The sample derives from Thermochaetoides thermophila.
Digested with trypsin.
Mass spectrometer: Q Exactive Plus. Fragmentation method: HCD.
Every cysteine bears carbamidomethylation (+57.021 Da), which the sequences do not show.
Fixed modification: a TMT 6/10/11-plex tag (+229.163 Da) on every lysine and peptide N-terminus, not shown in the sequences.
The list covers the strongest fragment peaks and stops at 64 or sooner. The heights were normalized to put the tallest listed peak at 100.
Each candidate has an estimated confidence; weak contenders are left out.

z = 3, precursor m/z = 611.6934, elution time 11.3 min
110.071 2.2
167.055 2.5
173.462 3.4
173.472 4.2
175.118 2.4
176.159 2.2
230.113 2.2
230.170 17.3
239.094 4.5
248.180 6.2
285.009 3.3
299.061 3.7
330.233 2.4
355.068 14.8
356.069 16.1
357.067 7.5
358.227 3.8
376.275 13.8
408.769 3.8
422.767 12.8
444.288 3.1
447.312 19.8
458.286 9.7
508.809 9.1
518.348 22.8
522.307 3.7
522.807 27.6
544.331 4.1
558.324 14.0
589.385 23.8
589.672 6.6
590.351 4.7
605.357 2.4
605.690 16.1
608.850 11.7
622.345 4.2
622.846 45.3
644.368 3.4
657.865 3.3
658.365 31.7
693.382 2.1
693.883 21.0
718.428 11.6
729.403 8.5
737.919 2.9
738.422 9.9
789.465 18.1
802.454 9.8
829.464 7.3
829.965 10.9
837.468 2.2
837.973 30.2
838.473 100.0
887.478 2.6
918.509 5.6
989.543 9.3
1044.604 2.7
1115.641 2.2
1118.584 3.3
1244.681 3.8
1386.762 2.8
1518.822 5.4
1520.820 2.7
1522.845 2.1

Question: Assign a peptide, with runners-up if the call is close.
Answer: QKEAEAEAAAK (confidence 0.99)

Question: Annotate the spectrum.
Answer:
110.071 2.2 [?]
167.055 2.5 [?]
173.462 3.4 [?]
173.472 4.2 [?]
175.118 2.4 [?]
176.159 2.2 [?]
230.113 2.2 [?]
230.170 17.3 [intact tag]
239.094 4.5 [?]
248.180 6.2 [?]
285.009 3.3 [?]
299.061 3.7 [?]
330.233 2.4 [a1]
355.068 14.8 [?]
356.069 16.1 [?]
357.067 7.5 [?]
358.227 3.8 [b1]
376.275 13.8 [y1]
408.769 3.8 [?]
422.767 12.8 [b3^2+]
444.288 3.1 [?]
447.312 19.8 [y2]
458.286 9.7 [b4^2+]
508.809 9.1 [?]
518.348 22.8 [y3]
522.307 3.7 [?]
522.807 27.6 [b5^2+]
544.331 4.1 [?]
558.324 14.0 [b6^2+]
589.385 23.8 [y4]
589.672 6.6 [?]
590.351 4.7 [?]
605.357 2.4 [?]
605.690 16.1 [p-H2O^3+]
608.850 11.7 [?]
622.345 4.2 [?]
622.846 45.3 [b7^2+]
644.368 3.4 [?]
657.865 3.3 [?]
658.365 31.7 [b8^2+]
693.382 2.1 [?]
693.883 21.0 [b9^2+]
718.428 11.6 [y5]
729.403 8.5 [b10^2+]
737.919 2.9 [?]
738.422 9.9 [y10^2+]
789.465 18.1 [y6]
802.454 9.8 [?]
829.464 7.3 [?]
829.965 10.9 [?]
837.468 2.2 [?]
837.973 30.2 [?]
838.473 100.0 [?]
887.478 2.6 [?]
918.509 5.6 [y7]
989.543 9.3 [y8]
1044.604 2.7 [b5]
1115.641 2.2 [b6]
1118.584 3.3 [y9]
1244.681 3.8 [b7]
1386.762 2.8 [b9]
1518.822 5.4 [?]
1520.820 2.7 [?]
1522.845 2.1 [?]

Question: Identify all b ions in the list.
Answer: b1, b3, b4, b5, b6, b7, b8, b9 and b10.